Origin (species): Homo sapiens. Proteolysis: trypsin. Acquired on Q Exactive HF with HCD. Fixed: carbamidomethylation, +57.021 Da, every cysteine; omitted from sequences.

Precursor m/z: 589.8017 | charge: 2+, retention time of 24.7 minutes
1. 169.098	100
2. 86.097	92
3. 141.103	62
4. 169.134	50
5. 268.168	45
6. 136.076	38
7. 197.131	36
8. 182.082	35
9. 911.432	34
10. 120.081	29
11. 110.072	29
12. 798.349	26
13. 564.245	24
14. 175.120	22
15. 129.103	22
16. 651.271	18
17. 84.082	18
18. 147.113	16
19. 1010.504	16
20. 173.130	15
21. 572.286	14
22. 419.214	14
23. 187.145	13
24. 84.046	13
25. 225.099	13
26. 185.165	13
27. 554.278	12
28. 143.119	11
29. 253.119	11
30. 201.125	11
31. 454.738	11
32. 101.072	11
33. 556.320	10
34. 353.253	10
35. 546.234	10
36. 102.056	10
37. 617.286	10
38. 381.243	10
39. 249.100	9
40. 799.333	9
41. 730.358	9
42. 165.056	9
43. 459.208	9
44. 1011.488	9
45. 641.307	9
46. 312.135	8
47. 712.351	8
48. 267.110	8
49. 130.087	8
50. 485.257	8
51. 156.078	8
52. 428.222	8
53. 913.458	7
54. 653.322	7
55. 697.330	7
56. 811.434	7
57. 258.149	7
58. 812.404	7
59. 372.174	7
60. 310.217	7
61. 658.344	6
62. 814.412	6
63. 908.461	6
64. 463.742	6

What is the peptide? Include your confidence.
1. APVIFSHSSAY, 99%

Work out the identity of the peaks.
86.097: imm(L/I)
110.072: imm(H)
120.081: imm(F)
136.076: imm(Y)
141.103: a2
169.098: b2
169.134: int(PV-28)
182.082: y1
197.131: int(PV)
225.099: int(SH)
253.119: y2
268.168: b3
310.217: int(PVI)
381.243: b4
454.738: b9-18(2+)
463.742: b9(2+)
485.257: int(IFSH)
546.234: y5-18
554.278: y10(2+)
564.245: y5
651.271: y6
798.349: y7
908.461: b9-18
911.432: y8
1010.504: y9